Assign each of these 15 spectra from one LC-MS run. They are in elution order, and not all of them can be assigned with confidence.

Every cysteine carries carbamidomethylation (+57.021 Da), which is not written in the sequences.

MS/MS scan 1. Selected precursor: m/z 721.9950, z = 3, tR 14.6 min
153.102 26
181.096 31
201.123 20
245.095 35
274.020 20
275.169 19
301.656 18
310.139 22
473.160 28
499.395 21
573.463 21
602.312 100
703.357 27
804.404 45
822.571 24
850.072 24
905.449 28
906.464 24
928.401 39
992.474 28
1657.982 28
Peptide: NDQDKPTEPM(+15.99)STTTPTEGAK
Est. probability: 90%
Theoretical neutral mass: 2162.9638 Da
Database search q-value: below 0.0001
Protein: Uncharacterized protein (PTTT1_LOCUS3640, A0A8J9X0G5)
Position in protein: 115-134
Protein's organism: Phaeodactylum tricornutum
Residues whose order the peaks leave open: N1-D4, K5-E8, P9-M10, P15-E17, G18-K20
Annotation:
201.123,y2-NH3
245.095,internal PM(+15.99)
275.169,y3
301.656,y6²⁺
473.160,b4
602.312,y6
703.357,y7
804.404,y8
905.449,y9
928.401,b8
992.474,y10

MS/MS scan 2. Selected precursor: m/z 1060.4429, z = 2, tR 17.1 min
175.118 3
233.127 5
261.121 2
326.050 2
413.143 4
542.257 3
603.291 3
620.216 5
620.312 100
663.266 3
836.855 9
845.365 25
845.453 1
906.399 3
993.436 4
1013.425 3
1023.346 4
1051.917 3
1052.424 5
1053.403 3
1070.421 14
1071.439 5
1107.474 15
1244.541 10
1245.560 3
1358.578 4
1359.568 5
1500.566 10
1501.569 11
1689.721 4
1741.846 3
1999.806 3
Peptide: GSGGGDPYANHNSGGGDPYANR
Est. probability: 90%
Theoretical neutral mass: 2118.8740 Da
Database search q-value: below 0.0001
Protein: Uncharacterized protein (PTTT1_LOCUS5717, A0A8J9SW73)
Position in protein: 133-154
Protein's organism: Phaeodactylum tricornutum
Residues whose order the peaks leave open: G1-D6, P7-A9, G14-D17, P18-N21
Annotation:
175.118,y1
233.127,internal PY-CO
261.121,internal PY
413.143,b6-H2O
603.291,y5-NH3
620.312,y5
836.855,y16-NH3²⁺
845.365,y16²⁺
906.399,y9
993.436,y10
1051.917,precursor-NH3²⁺
1052.424,precursor-NH3²⁺ 13C
1107.474,y11
1244.541,y12
1358.578,y13
1500.566,b17
1501.569,b17 13C
1689.721,y16

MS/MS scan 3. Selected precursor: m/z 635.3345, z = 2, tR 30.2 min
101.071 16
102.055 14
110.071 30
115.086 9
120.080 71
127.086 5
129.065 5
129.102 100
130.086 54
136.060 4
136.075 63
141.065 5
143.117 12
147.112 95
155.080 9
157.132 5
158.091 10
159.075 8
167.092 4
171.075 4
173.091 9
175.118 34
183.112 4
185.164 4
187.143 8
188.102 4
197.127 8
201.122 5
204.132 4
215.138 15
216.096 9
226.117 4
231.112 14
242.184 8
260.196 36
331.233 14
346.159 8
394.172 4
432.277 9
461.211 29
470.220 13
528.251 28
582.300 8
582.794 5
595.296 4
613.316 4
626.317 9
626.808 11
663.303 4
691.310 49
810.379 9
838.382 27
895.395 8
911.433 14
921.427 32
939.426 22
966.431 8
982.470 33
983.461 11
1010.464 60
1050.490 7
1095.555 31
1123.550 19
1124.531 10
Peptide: RGENAYFTALK
Est. probability: 99%
Theoretical neutral mass: 1268.6513 Da
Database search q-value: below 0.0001
Protein: Uncharacterized protein (PTTT1_LOCUS27118, A0A8J9S8M8)
Position in protein: 48-58
Protein's organism: Phaeodactylum tricornutum
Residues whose order the peaks leave open: R1-A5
Annotation:
102.055,Imm-E
120.080,Imm-F
129.102,y1-H2O
130.086,y1-NH3
136.075,Imm-Y
147.112,y1
155.080,internal TA-H2O
173.091,internal TA
242.184,y2-H2O
260.196,y2
331.233,y3
346.159,b6²⁺
432.277,y4
461.211,b8-H2O²⁺
470.220,b8²⁺
528.251,b5
691.310,b6
838.382,b7
911.433,a8
921.427,b8-H2O
939.426,b8
982.470,a9
1010.464,b9
1095.555,a10
1123.550,b10

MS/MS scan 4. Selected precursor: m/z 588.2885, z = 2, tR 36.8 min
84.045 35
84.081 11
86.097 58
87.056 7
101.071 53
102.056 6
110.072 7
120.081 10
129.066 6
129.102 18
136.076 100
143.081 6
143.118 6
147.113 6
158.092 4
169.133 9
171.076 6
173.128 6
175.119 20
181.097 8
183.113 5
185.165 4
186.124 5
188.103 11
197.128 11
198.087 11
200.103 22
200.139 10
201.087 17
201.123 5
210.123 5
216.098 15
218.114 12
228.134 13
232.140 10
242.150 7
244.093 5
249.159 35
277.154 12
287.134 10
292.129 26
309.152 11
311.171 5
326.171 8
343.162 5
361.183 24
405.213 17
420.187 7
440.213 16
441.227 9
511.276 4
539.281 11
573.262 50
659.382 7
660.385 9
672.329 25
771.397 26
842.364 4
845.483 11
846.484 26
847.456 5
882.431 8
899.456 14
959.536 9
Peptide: AGYQPVENVQA
Est. probability: 90%
Theoretical neutral mass: 1174.5619 Da
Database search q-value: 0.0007
Protein: Uncharacterized protein (PTTT1_LOCUS15139, A0A8J9X3C3)
Position in protein: 165-175
Protein's organism: Phaeodactylum tricornutum
Residues whose order the peaks leave open: A1-G2, P5-V9, Q10-A11
Annotation:
84.045,Imm-E-H2O
87.056,Imm-N
101.071,a2
102.056,Imm-E
129.066,b2
136.076,Imm-Y
200.103,y2-H2O
201.087,y2-NH3
218.114,y2
292.129,b3
326.171,internal PVE
343.162,internal VEN
420.187,b4
440.213,internal PVEN
539.281,internal PVENV
842.364,b8-NH3
Likely also present: YLQVVPDEGR, charge 2, m/z 588.31; its peaks: y1 175.119, y2 232.140, b2 277.154, y3 361.183, b3 405.213, y5 573.262, y6 672.329, y7 771.397, y8 899.456

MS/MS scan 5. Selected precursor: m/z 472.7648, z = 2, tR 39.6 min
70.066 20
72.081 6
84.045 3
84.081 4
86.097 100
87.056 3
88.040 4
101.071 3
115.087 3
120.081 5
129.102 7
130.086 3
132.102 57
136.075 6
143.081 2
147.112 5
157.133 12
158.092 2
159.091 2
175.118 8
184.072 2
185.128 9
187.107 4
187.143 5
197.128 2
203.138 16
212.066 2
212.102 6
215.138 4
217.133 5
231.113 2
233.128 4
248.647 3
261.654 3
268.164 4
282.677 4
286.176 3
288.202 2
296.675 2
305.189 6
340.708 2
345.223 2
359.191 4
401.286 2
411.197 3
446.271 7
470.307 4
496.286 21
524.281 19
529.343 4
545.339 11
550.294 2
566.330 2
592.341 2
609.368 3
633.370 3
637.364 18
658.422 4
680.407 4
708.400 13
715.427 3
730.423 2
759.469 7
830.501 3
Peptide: DVPYVVPR
Est. probability: 90%
Theoretical neutral mass: 943.5127 Da
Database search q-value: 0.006
Protein: Uncharacterized protein (PTTT1_LOCUS26435, A0A8J9X7I4)
Position in protein: 257-264
Protein's organism: Phaeodactylum tricornutum
Residues whose order the peaks leave open: D1-V2, V5-P7
Annotation:
70.066,Imm-P
72.081,Imm-V
88.040,a1
136.075,Imm-Y
158.092,y1-NH3
175.118,y1
187.107,a2
470.307,y4
633.370,y5
730.423,y6
Likely also present: LATLVTGIR, charge 2, m/z 472.30; its peaks: b2 185.128, b3 286.176, y2 288.202, y3 345.223, y4 446.271, y5 545.339, y6 658.422, y7 759.469

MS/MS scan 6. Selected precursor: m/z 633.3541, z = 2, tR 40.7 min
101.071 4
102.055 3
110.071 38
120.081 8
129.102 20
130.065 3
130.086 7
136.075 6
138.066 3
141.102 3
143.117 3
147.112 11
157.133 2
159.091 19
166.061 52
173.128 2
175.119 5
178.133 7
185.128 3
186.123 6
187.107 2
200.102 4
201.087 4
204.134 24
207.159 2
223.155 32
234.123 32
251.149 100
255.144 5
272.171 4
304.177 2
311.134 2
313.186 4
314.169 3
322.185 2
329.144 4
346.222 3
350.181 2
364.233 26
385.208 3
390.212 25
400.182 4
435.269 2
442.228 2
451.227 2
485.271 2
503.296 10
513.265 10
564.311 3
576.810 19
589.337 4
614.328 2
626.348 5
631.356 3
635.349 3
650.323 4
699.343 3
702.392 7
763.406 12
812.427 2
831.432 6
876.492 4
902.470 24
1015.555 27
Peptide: IHLAEAQLWGK
Est. probability: 99%
Theoretical neutral mass: 1264.6928 Da
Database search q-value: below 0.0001
Residues whose order the peaks leave open: none
Annotation:
101.071,Imm-Q
102.055,Imm-E
110.071,Imm-H
129.102,y1-H2O
130.086,y1-NH3
147.112,y1
157.133,internal LA-CO
159.091,Imm-W
185.128,internal LA
186.123,y2-H2O
187.107,y2-NH3
200.102,internal AQ
201.087,internal AE
204.134,y2
223.155,a2
251.149,b2
311.134,internal EAQ-H2O
313.186,internal AQL
314.169,internal LAE
322.185,internal HLA
329.144,internal EAQ
346.222,b3-H2O
364.233,b3
385.208,internal LAEA
390.212,y3
400.182,internal AEAQ
435.269,b4
442.228,internal EAQL
451.227,internal HLAE
503.296,y4
564.311,b5
576.810,y10²⁺
614.328,y5-NH3
631.356,y5
635.349,b6
702.392,y6
763.406,b7
831.432,y7
876.492,b8
902.470,y8
1015.555,y9

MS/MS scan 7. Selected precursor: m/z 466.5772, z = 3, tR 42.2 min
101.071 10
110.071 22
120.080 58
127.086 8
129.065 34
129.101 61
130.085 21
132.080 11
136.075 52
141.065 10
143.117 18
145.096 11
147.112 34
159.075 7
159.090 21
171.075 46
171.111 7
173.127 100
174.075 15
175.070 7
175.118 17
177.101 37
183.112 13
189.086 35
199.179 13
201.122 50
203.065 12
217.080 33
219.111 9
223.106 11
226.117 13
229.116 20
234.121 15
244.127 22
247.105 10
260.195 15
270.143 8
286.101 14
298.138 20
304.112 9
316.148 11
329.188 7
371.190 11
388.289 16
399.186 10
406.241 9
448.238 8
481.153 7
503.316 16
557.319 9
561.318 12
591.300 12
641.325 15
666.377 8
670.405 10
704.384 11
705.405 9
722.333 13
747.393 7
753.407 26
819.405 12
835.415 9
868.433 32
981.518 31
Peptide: TDSILDSYDKIK
Est. probability: 99%
Theoretical neutral mass: 1396.7086 Da
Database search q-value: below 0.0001
Protein: NAD(P)-binding domain-containing protein (PTTT1_LOCUS37925, A0A8J9X9U8)
Position in protein: 297-308
Protein's organism: Phaeodactylum tricornutum
Residues whose order the peaks leave open: T1-D2
Annotation:
129.101,y1-H2O
130.085,y1-NH3
136.075,Imm-Y
147.112,y1
189.086,a2
217.080,b2
260.195,y2
286.101,b3-H2O
298.138,internal DSI-H2O
304.112,b3
316.148,internal DSI
388.289,y3
399.186,b4-H2O
481.153,internal DSYD
503.316,y4
666.377,y5
753.407,y6
868.433,y7
981.518,y8

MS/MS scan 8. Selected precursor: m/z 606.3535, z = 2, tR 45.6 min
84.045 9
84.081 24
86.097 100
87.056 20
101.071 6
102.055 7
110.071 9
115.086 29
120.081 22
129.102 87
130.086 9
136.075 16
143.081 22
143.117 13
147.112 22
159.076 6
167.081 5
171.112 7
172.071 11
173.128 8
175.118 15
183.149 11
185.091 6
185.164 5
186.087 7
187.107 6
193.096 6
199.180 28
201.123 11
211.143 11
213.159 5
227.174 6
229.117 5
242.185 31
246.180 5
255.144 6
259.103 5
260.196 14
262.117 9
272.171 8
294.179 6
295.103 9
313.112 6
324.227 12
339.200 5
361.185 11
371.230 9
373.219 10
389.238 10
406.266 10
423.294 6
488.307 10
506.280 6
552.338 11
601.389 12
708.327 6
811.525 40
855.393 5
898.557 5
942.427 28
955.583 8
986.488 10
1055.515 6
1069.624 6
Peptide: AANGSPILVELK
Est. probability: 99%
Theoretical neutral mass: 1210.6921 Da
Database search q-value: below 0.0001
Protein: U6 snRNA-associated Sm-like protein LSm4 (LSM4, A0A8J9X3G7)
Position in protein: 9-20
Protein's organism: Phaeodactylum tricornutum
Residues whose order the peaks leave open: P6-I7
Annotation:
84.045,Imm-E-H2O
84.081,Imm-K-NH3
86.097,Imm-L/I
87.056,Imm-N
102.055,Imm-E
115.086,a2
129.102,y1-H2O
130.086,y1-NH3
143.081,b2
147.112,y1
242.185,y2-H2O
259.103,internal NGS
260.196,y2
324.227,internal PIL
371.230,y3-H2O
389.238,y3
406.266,y7²⁺
423.294,internal PILV
488.307,y4
552.338,internal PILVE
601.389,y5
811.525,y7
898.557,y8
955.583,y9
1069.624,y10

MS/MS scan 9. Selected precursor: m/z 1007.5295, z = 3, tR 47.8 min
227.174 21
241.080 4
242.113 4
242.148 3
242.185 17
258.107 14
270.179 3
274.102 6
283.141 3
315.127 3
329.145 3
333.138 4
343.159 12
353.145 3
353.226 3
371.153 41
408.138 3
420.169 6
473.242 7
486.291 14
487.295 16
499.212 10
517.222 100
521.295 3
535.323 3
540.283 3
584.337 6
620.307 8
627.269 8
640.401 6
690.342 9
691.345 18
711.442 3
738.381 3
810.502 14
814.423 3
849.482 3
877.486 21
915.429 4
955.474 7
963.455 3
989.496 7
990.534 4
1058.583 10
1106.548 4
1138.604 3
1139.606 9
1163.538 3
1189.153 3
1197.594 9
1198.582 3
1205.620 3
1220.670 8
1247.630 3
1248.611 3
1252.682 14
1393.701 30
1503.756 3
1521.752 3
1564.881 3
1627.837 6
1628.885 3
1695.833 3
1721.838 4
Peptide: ILLKGDAVTM(+15.99)IQEAQPVRPAEVQPSGEQ
Est. probability: 99%
Theoretical neutral mass: 3019.5648 Da
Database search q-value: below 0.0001
Protein: Small nuclear ribonucleoprotein E (PTTT1_LOCUS31228, A0A8J9TFT4)
Position in protein: 51-78
Protein's organism: Phaeodactylum tricornutum
Residues whose order the peaks leave open: L3-G5, T9-M10, I11-Q12, E13-A14, P16-V17, P19-Q23, G26-Q28
Annotation:
227.174,b2
242.113,internal PSG
242.148,internal IQ
242.185,internal LK
258.107,y2-H2O
274.102,internal SGE
315.127,y3-H2O
329.145,internal QEA
333.138,y3
343.159,internal GDAV
353.226,internal PVR
371.153,internal PSGE
420.169,y4
499.212,y5-H2O
517.222,y5
627.269,y6-H2O
640.401,b6
711.442,b7
810.502,b8
990.534,b18²⁺
1058.583,b10
1197.594,y11
1248.611,y23²⁺
1252.682,b23²⁺
1393.701,y13
1503.756,y14-H2O
1521.752,y14
1721.838,y16

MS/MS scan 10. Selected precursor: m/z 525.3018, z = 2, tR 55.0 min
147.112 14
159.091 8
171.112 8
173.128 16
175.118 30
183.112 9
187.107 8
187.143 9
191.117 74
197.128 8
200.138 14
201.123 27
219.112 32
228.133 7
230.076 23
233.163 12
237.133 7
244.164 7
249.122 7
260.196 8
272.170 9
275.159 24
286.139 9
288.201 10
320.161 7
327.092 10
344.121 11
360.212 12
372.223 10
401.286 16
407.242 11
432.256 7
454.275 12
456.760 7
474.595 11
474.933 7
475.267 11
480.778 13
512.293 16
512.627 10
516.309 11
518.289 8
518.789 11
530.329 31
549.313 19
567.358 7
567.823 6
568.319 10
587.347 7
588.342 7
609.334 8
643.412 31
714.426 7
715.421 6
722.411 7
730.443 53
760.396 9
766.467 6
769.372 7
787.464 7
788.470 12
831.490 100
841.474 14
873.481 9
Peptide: AFTSLELLR
Est. probability: 99%
Theoretical neutral mass: 1048.5917 Da
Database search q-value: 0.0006
Protein: Uncharacterized protein (AP3delta, B7FQE6)
Position in protein: 603-611
Protein's organism: Phaeodactylum tricornutum
Residues whose order the peaks leave open: A1-F2
Annotation:
173.128,internal SL-CO
175.118,y1
183.112,internal SL-H2O
191.117,a2
201.123,internal SL
219.112,b2
249.122,internal FT
288.201,y2
320.161,b3
401.286,y3
407.242,y7-H2O²⁺
480.778,y8-H2O²⁺
530.329,y4
643.412,y5
730.443,y6
831.490,y7

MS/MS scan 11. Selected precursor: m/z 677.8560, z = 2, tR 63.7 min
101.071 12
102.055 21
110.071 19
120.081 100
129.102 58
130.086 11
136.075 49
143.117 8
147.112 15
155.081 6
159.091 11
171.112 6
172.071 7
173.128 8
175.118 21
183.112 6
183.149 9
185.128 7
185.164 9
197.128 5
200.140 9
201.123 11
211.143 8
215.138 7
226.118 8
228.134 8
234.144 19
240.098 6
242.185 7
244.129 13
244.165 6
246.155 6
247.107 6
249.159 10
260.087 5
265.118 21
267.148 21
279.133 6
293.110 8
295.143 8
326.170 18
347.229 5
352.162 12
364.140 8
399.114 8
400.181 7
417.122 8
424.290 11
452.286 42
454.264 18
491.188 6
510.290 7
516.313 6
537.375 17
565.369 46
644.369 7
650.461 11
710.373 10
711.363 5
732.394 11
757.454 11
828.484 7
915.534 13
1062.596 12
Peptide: EYFSALQVLER
Est. probability: 99%
Theoretical neutral mass: 1353.6929 Da
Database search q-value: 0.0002
Protein: Uncharacterized protein (PHATRDRAFT_43093, B7FQL2)
Position in protein: 284-294
Protein's organism: Phaeodactylum tricornutum
Residues whose order the peaks leave open: E1-Y2, V8-E10
Annotation:
101.071,Imm-Q
102.055,a1
120.081,Imm-F
136.075,Imm-Y
175.118,y1
265.118,a2
293.110,b2
516.313,y4
644.369,y5
757.454,y6
828.484,y7
915.534,y8
1062.596,y9

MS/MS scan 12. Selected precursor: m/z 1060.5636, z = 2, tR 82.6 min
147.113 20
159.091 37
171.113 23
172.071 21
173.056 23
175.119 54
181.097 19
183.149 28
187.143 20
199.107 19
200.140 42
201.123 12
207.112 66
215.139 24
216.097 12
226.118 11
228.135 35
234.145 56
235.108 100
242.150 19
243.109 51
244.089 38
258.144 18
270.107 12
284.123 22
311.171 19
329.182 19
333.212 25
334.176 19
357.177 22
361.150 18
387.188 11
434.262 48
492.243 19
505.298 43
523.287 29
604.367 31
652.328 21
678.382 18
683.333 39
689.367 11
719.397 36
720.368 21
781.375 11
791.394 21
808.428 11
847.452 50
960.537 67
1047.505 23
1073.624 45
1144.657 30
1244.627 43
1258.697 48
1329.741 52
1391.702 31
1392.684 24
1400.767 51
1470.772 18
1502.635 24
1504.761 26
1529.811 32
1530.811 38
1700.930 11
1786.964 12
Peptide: AYVSGLEAANALLQDVATVSK
Est. probability: 99%
Theoretical neutral mass: 2119.1161 Da
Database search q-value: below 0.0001
Protein: PDS-like 1, phytoene desaturase-like protein, phytoene dehydrogenase-like protein (PDS-like1, B5Y509)
Position in protein: 491-511
Protein's organism: Phaeodactylum tricornutum
Residues whose order the peaks leave open: A1-Y2, S4-L6
Annotation:
147.113,y1
171.113,internal GL
201.123,internal TV
207.112,a2
234.145,y2
235.108,b2
242.150,internal LQ
258.144,internal SGL
333.212,y3
334.176,b3
357.177,internal LQD
387.188,internal SGLE
434.262,y4
505.298,y5
604.367,y6
719.397,y7
720.368,b7
791.394,b8
847.452,y8
960.537,y9
1047.505,b11
1073.624,y10
1144.657,y11
1258.697,y12
1329.741,y13
1400.767,y14
1529.811,y15
1530.811,y15 13C
1786.964,y18

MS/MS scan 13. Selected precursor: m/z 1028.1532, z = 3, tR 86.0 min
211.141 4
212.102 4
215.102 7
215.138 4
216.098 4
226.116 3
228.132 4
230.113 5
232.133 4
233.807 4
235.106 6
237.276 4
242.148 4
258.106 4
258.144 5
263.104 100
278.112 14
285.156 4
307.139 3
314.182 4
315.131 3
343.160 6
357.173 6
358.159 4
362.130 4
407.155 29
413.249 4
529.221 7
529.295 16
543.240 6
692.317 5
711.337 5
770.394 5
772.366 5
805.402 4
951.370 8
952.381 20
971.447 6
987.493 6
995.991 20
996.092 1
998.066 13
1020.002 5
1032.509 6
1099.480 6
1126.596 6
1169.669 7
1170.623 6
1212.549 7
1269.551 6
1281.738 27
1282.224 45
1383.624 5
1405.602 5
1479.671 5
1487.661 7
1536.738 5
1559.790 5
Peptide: VDFDKYMAEINGIYDLYDLENAKVPM(+15.99)
Est. probability: 60%
Annotation:
215.102,b2
263.104,y2
285.156,internal ING
314.182,internal NAK
315.131,internal ENA
358.159,internal DLE
413.249,internal NAKV
692.317,b12²⁺
1032.509,y9
1099.480,b9
1212.549,b10
1383.624,b12
1479.671,b13-NH3

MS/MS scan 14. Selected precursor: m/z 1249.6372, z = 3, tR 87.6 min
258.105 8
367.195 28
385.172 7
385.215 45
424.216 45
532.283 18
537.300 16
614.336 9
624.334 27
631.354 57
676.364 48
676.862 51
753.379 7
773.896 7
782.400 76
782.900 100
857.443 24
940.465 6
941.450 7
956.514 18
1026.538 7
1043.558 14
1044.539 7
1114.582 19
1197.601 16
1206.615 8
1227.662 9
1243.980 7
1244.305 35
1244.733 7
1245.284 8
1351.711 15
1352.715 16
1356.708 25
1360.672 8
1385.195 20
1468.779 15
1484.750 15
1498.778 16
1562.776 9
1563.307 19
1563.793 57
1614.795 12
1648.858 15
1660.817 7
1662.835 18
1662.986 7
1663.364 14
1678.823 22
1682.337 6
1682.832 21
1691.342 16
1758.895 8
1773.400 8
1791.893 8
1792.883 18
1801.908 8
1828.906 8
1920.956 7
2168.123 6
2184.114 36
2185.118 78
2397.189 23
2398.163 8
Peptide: RLDFVPEVSALEQETIQIDPDTRDLLESLGYGK
Est. probability: 99%
Theoretical neutral mass: 3745.9050 Da
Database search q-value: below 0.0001
Protein: 40S ribosomal protein S17 (PTTT1_LOCUS51607, A0A8J9X8E5)
Position in protein: 79-111
Protein's organism: Phaeodactylum tricornutum
Residues whose order the peaks leave open: L2-D3, P6-E7, E14-Q17, P20-D21, T22-L26, Y31-K33
Annotation:
258.105,internal EQ
367.195,y3
385.215,b3
424.216,y4
532.283,b4
537.300,y5
614.336,b11²⁺
624.334,y6
631.354,b5
676.364,y12²⁺
676.862,y12²⁺ 13C
753.379,y7
773.896,y14-NH3²⁺
782.400,y14²⁺
782.900,y14²⁺ 13C
857.443,b7
956.514,b8
1043.558,b9
1114.582,b10
1197.601,y32³⁺
1227.662,b11
1243.980,precursor-NH3³⁺
1351.711,y12
1352.715,y12 13C
1356.708,b12
1484.750,b13
1563.793,y14
1660.817,y15-H2O
1678.823,y15
1682.337,b30-NH3²⁺
1682.832,b30-NH3²⁺ 13C
1791.893,y16
2184.114,b19
2185.118,b19 13C

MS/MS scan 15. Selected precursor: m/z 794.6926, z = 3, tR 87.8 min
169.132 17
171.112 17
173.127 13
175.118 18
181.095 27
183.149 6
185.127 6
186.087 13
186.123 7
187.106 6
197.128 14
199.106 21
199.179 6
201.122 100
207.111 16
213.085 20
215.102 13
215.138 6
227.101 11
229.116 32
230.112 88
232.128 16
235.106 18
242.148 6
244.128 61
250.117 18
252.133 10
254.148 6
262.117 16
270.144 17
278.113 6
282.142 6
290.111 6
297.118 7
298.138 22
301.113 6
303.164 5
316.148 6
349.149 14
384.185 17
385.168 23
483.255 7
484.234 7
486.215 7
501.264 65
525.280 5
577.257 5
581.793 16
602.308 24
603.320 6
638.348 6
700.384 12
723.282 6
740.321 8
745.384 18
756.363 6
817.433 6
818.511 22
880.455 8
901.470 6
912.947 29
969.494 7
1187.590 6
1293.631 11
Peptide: DISFNYTSTDTSDFSVTPTANV
Est. probability: 90%
Theoretical neutral mass: 2381.0547 Da
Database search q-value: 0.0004
Protein: Ribulose bisphosphate carboxylase large chain (rbcL, Q9TK52)
Position in protein: 469-490
Protein's organism: Phaeodactylum tricornutum
Residues whose order the peaks leave open: D1-I2, F4-N5, T7-V16, P18-T19, N21-V22
Annotation:
201.122,a2
215.102,y2-NH3
229.116,b2
232.128,y2
252.133,internal PTA-H2O
270.144,internal PTA
298.138,b3-H2O
303.164,y3
316.148,b3
349.149,internal SFN
384.185,internal PTAN
483.255,y5-H2O
484.234,y5-NH3
501.264,y5
577.257,b5
602.308,y6
740.321,b6

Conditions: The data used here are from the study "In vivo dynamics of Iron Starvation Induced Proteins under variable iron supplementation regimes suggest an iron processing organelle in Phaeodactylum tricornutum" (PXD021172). Species of origin: Phaeodactylum tricornutum. Sample details: material: cells. Proteins were cut into peptides with trypsin. Source instrument: Q Exactive Plus.